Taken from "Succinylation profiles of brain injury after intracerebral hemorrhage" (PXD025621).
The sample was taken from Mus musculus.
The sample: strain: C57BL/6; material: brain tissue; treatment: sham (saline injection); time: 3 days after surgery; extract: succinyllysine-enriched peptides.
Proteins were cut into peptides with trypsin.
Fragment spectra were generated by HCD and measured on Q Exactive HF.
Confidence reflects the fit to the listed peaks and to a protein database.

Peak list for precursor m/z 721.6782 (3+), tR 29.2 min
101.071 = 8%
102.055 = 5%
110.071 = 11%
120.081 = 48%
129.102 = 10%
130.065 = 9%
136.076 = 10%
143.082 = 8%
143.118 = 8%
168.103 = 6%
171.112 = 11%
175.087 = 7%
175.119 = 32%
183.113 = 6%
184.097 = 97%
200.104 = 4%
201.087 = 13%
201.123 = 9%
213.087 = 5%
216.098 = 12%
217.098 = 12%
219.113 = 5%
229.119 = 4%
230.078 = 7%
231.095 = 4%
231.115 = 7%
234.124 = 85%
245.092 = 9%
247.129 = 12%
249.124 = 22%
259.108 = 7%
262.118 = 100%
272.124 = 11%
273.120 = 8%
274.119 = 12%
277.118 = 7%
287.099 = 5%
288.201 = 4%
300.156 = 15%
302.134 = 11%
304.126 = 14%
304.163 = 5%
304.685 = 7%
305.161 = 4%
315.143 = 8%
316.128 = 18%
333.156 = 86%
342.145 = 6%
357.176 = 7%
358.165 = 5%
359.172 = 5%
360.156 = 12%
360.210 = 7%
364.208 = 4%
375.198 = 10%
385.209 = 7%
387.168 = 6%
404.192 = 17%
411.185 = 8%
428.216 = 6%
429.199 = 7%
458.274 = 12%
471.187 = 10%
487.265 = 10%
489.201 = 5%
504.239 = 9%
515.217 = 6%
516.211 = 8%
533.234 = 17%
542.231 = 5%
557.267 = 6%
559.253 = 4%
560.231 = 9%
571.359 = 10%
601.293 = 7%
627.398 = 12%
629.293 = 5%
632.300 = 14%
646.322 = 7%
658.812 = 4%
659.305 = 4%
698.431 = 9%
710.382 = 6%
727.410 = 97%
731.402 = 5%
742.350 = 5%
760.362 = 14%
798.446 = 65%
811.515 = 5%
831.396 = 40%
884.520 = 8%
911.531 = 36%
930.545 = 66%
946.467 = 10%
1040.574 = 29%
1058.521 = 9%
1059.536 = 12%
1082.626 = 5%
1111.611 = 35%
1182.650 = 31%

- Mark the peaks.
  175.12 (y(1) +R), 304.16 (y(2) +E), 375.20 (y(3) +A), 504.24 (y(4) +E), 632.30 (y(5) +Q), 760.36 (y(6) +Q), 831.40 (y(7) +A), 1058.52 (y(9) +QV), 277.12 (b(2) +EF), 742.35 (y(6)-H2O), 259.11 (b(2)-H2O), 360.16 (b(3)-H2O), 489.20 (b(4)-H2O), 560.23 (b(5)-H2O), 659.31 (b(6)-H2O), 102.06 (a(1)), 249.12 (a(2)), 101.07 (imm(Q)), 120.08 (imm(F))

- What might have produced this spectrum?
  EFTEAVEAK(succ)QVAQQEAER (very high)

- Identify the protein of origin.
  Prohibitin 1 (Phb1, P67778), residues 178 to 195.

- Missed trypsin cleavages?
  None were missed.